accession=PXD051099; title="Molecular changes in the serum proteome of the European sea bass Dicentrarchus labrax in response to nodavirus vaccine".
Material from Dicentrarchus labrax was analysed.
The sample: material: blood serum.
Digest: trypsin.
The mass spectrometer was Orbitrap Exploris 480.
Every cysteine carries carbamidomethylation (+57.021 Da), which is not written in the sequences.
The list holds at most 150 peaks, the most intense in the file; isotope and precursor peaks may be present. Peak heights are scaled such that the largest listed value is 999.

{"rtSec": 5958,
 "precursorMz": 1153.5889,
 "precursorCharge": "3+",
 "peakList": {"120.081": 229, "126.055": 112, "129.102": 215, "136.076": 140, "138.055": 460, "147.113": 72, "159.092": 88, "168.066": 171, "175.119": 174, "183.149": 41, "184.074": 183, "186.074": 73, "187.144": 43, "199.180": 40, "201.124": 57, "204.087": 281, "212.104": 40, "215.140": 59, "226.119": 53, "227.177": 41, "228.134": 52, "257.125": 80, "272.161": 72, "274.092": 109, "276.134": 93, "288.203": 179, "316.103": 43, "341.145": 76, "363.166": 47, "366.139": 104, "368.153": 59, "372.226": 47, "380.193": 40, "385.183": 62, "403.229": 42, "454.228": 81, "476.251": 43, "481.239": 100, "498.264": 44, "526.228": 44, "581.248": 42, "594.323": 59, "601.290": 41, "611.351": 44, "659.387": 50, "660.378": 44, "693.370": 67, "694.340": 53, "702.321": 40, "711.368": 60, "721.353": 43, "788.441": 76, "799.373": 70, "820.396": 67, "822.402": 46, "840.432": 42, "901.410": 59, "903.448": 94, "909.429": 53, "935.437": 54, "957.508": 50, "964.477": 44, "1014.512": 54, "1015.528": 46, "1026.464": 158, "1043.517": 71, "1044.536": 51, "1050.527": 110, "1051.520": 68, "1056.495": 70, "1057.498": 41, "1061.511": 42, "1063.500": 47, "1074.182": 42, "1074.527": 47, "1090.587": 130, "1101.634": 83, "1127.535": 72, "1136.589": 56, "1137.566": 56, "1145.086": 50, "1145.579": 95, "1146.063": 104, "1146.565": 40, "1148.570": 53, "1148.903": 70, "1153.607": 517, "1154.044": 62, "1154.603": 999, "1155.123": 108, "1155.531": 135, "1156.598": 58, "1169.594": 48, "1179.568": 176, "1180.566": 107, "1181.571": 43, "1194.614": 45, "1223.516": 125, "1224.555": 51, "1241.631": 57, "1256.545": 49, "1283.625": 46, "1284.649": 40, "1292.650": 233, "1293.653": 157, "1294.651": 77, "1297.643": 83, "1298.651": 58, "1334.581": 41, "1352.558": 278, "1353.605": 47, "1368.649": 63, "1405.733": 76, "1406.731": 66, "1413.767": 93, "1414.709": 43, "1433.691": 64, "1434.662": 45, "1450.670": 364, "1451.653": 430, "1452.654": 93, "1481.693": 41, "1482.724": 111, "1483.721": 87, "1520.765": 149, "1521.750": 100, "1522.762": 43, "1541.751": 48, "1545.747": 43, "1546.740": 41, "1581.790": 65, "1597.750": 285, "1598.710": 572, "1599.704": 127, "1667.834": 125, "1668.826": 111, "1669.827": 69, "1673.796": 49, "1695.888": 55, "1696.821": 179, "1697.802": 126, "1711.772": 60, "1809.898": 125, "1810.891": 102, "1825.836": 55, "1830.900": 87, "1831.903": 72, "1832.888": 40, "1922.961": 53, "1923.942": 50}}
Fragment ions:
ion	m/z
y1 +K	147.113
y4 +GPA	372.226
y8	822.402
y9 +S	909.429
y10 +F	1056.495
y11 +L	1169.594
y12 +N	1283.625
y14 +DF	1545.747
y15 +Q	1673.796
y26++	1414.709
b6	702.321
b9 +DLI	1043.517
b10 +L	1156.598
b12++ +KT	693.370
b17++	957.508
b20++ +DFN	1145.579
y1-H2O	129.102
y2-NH3	201.124
y26-H2O++	1405.733
b2-H2O	226.119
b20-H2O++	1136.589
a9	1015.528
immonium F	120.081
immonium Y	136.076
y10 isotope	1057.498
y14 isotope	1546.740
Candidates:
1. KDQQMADLILKTLTSVQDFNLFSSEAYGPAK - probable, 90%
Molecular formula: C154H244N38O50S | Calculated mass: 3457.7439 Da | Explained intensity: 12% | Bond coverage: 14 of 30 | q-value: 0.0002 | Neutral mass: 3457.745 Da | Order not fixed by the main ion series: K1-M5, D7-I9, K11-T12, L13-V16, D18-F19, S24-Y27, G28-A30
Probable co-eluting peptide: QGAQILVFPEYGLSGFYFDR (2+), giving y1 175.119, b3 257.125, b4 385.183, b5 498.264, b6 611.351, y11 1353.605, y12 1450.670, y16 1922.961